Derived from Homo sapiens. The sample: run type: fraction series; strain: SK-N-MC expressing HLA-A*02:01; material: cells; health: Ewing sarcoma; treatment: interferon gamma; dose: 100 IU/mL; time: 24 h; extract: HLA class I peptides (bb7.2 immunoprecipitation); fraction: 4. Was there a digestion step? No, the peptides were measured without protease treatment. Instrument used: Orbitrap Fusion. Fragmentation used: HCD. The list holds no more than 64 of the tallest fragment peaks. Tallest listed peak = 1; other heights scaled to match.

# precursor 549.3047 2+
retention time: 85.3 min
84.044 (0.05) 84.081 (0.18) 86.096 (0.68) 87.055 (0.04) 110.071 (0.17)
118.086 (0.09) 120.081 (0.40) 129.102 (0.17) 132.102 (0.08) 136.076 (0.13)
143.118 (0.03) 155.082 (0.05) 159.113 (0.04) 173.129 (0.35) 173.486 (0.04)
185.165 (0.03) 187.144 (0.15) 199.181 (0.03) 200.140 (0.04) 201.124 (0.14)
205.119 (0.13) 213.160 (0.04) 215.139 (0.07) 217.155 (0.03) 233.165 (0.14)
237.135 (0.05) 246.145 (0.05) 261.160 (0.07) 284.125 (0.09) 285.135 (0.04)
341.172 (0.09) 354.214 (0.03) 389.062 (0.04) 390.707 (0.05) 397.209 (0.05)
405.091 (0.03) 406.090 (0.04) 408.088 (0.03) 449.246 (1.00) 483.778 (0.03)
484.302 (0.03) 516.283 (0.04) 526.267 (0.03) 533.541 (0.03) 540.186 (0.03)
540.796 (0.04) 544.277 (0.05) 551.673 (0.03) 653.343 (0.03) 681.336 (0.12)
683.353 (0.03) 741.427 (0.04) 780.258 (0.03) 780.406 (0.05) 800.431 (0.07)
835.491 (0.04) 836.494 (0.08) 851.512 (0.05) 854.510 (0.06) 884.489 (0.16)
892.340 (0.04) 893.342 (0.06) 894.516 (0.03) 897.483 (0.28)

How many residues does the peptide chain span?
10 residues long.

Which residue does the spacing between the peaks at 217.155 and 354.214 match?
For a gap of 137.059, the match is histidine (H), with residue mass 137.059.

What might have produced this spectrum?
SLPGELFHVV
Match confidence: high, 98%

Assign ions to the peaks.
imm(E-18) (84.044) | imm(L/I) (86.096) | imm(H) (110.071) | y1 (118.086) | imm(F) (120.081) | internal-PG (155.082) | a2 (173.129) | b2 (201.124) | y2 (217.155) | internal-LF-28 (233.165) | internal-HV (237.135) | internal-LF (261.160) | internal-PGE (284.125) | internal-FH (285.135) | y3 (354.214) | internal-LPGE (397.209) | y8(2+) (449.246) | precursor-17(2+) (540.796) | internal-PGELF (544.277) | internal-PGELFH (681.336) | y7 (800.431) | y8 (897.483)

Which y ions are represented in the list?
y1, y2, y3, y7 and y8.